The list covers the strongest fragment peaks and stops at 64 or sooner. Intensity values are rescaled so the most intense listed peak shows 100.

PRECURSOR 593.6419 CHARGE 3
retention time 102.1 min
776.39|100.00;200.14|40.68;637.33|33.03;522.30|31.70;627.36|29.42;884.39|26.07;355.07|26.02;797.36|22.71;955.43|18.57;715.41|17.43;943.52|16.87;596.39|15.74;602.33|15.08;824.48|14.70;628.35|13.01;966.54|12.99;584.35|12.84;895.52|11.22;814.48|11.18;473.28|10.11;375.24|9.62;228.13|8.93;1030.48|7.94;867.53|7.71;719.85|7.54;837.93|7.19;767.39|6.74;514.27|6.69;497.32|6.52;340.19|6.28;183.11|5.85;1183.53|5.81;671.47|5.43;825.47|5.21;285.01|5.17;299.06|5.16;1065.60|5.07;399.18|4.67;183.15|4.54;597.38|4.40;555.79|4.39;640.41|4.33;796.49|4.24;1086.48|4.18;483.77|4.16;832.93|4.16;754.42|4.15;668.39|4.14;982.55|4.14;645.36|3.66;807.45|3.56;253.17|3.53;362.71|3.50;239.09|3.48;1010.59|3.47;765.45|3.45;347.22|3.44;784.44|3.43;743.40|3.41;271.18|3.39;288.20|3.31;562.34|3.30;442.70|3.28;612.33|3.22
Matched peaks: y2 = 288.20, y3 = 375.24, y4 = 522.30, y5 = 637.33, y6 = 797.36, y6^2 = 399.18, y7 = 884.39, y7^2 = 442.70, y8 = 955.43, y9 = 1086.48, y10 = 1183.53, y12^2 = 719.85, y13^2 = 776.39, y14^2 = 832.93, b2 = 228.13, b4 = 497.32, b5 = 596.39, b6^2 = 347.22, b7 = 824.48, b8 = 895.52, b9 = 982.55, y2-NH3 = 271.18, y13-H2O^2 = 767.39, b7-NH3 = 807.45, a2 = 200.14, a7 = 796.49
Match: NIIRVPMASC(cam)DFSIR
Chance of being right: 99%
Could also be: none in contention
Calculated mass: 1777.8967 Da
Error: +4.0 ppm
Intensity explained: 57%
Source protein: Lysosomal acid glucosylceramidase (GBA1, P04062)
Position in protein: 156-170
Precursor neutral mass: 1777.904 Da
Order not fixed by the main ion series: I14-R15

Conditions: Species: Homo sapiens. The fragmentation method was HCD.